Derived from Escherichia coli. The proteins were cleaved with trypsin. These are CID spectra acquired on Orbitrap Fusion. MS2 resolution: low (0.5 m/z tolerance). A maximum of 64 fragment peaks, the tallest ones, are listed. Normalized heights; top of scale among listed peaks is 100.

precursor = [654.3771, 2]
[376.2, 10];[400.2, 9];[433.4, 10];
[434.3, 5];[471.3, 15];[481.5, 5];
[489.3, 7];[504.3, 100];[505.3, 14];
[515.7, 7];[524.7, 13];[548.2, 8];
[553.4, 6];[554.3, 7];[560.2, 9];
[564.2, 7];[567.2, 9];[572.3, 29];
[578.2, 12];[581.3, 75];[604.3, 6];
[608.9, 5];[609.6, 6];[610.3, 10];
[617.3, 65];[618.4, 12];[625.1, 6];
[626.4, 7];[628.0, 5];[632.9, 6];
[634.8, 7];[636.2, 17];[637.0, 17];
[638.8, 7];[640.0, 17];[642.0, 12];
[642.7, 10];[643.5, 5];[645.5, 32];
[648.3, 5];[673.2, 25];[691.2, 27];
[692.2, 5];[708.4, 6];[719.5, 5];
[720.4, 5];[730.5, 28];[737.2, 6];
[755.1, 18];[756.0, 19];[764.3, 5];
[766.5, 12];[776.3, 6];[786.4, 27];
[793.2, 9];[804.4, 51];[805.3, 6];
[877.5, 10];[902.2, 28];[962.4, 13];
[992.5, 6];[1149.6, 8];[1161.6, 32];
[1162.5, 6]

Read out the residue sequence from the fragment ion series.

Neutral mass 1306.740 Da (precursor m/z 654.3771, 2+).

y ladder, starting at 19.018 for water plus a proton, read from the C-terminus:
y2 504.3: +485.3 = perhaps K(+229.16) + Q (order unknown)
y3 617.3: +113.0 = L/I
y4 730.5: +113.2 = L/I
y5 877.5: +147.0 = F
y6 992.5: +115.0 = D
Step from the last y ion to MH+: 315.2 = perhaps E + W (order unknown)

b series from the N-terminal end, starting value H+ (1.007):
b? 578.2: +577.2 = an unresolved gap
b? 691.2: +113.0 = L/I
b? 804.4: +113.2 = L/I
b? 1161.6: +357.2 = K(+229.16)
End of the b ladder to MH+ - H2O: 128.1 = Q

Together the steps give [gap 315.2]DFLLK(tmt)Q, with each open stretch written as its mass. L stands for leucine or isoleucine, which have the same mass.

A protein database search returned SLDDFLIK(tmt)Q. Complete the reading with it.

315.2: SLD, 315.143 by calculation
Total: 1306.734 Da calculated, 1306.740 Da from the precursor.

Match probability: 99%
Identified fragments: 504.3: y2, 505.3: y2 13C, 554.3: y7++, 560.2: b5-H2O, 578.2: b5, 581.3: b8++, 617.3: y3, 618.4: y3 13C, 645.5: precursor-H2O++, 673.2: b6-H2O, 691.2: b6, 692.2: b6 13C, 730.5: y4, 776.3: a7, 786.4: b7-H2O, 804.4: b7, 805.3: b7 13C, 877.5: y5, 992.5: y6, 1161.6: b8, 1162.5: b8 13C